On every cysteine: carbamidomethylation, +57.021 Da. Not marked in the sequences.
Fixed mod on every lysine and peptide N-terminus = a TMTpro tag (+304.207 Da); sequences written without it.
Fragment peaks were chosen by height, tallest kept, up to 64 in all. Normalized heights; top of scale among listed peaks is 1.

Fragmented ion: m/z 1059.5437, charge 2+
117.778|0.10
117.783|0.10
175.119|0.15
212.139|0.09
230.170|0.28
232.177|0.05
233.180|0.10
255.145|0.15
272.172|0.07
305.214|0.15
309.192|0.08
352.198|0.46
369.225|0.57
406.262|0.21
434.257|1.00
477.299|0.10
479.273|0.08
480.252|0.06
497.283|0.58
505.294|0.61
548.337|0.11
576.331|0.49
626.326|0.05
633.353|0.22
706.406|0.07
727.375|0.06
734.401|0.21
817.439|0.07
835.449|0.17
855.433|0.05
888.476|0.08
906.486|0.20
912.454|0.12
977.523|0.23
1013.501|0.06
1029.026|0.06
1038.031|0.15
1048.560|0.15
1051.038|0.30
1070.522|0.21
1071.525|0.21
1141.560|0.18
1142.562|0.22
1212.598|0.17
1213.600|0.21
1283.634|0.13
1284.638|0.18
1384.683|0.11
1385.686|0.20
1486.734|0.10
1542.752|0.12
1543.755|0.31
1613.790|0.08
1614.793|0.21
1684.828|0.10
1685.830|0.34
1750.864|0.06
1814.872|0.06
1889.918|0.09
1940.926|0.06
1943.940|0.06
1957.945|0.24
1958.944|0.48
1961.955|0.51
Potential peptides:
1. EAAGTTAAAGTGGATEQPPR: very strong, 99%
Chemical formula: C81[13C]7H145N25[15N]2O33 | Theoretical neutral mass: 2117.0674 Da | Matched intensity: 70% | Cleavages seen: 18 of 19 | Protein match: U4/U6.U5 tri-snRNP-associated protein 1 (SART1, O43290) | Position in protein: 12-31 | Species: Homo sapiens | Precursor neutral mass: 2117.073 Da | Stretches of unproven order: G13-A14
Fragment ions: b1 at 434.257; b2 at 505.294; y4 at 497.283; y3 at 369.225; b3 at 576.331; y3-NH3 at 352.198; p-NH3++ at 1051.038; b8 at 977.523; b4 at 633.353; y12 isotope at 1142.562; y11 isotope at 1071.525; y13 isotope at 1213.600; b5 at 734.401; a1 at 406.262; y11 at 1070.522; b7 at 906.486; y14 isotope at 1284.638; y12 at 1141.560; b6 at 835.449; y13 at 1212.598; cleaved tag at 305.214; y2-NH3 at 255.145; y1 at 175.119; b9 at 1048.560; y14 at 1283.634; y9 at 912.454; y17 at 1542.752; y15 at 1384.683; a3 at 548.337; y19 at 1684.828; a2 at 477.299; b7-H2O at 888.476; y4-H2O at 479.273; y18 at 1613.790; a5 at 706.406; b6-H2O at 817.439; y2 at 272.172; y10 at 1013.501; y4-NH3 at 480.252; y6 at 727.375; y8 at 855.433; y5 at 626.326

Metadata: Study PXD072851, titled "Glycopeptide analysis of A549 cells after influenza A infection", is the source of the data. The sample: organism: Homo sapiens; influenza A virus; strain: A549; material: cells; fraction: F13. Proteins were subjected to digestion with trypsin. Fragmentation mode: HCD.